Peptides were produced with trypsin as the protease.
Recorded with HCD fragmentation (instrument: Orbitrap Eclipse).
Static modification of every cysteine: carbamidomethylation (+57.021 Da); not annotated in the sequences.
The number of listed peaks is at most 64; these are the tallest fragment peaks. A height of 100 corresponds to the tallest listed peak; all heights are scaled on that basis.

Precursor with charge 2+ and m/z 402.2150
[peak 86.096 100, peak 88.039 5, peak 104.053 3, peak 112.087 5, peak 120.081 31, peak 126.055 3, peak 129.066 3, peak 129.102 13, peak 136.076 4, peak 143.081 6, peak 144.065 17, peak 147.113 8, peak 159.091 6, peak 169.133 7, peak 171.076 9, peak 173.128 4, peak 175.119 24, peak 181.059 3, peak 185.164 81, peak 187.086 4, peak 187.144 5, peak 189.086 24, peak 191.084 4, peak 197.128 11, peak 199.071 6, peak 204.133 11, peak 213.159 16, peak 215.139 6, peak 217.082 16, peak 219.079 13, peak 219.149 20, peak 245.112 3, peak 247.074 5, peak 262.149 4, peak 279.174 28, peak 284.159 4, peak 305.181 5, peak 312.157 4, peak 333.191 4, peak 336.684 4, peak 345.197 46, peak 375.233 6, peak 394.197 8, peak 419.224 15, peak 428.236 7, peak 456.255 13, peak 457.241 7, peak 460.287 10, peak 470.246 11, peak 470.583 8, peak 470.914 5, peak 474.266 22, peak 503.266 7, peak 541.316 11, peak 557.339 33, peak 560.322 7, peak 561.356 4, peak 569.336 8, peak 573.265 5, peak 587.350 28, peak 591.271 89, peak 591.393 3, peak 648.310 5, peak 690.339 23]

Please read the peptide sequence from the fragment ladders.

The precursor has m/z 402.2150 and charge 2+, which gives a neutral mass of 802.415 Da.

y ladder, starting at 19.018 for water plus a proton, read from the C-terminus:
y1 147.113: +128.095 = K
y2 204.133: +57.020 = G
y3 305.181: +101.048 = T
y 419.224: +114.043 = maybe N, or G + G
y 591.271: +172.047 = tentatively D + G, order unknown
y 690.339: +99.068 = V
Remaining mass between the last y ion and MH+: 113.08 = L/I

Sequence with mass gaps: LV(172.047 Da)(114.043 Da)TGK. Mass does not tell L from I, so L stands for either.

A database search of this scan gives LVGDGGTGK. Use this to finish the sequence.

172.047 = GD (calculated 172.048)
114.043 = GG (calculated 114.043)
Its calculated mass is 802.418 Da, and the precursor gives 802.415.

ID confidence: 99%
Peak assignments: 147.113 is y1, 204.133 is y2, 305.181 is y3, 419.224 is y5, 591.271 is y7, 690.339 is y8, 213.159 is b2, 129.102 is y1-H2O, 573.265 is y7-H2O, 185.164 is a2, 86.096 is L/I immonium, 88.039 is D immonium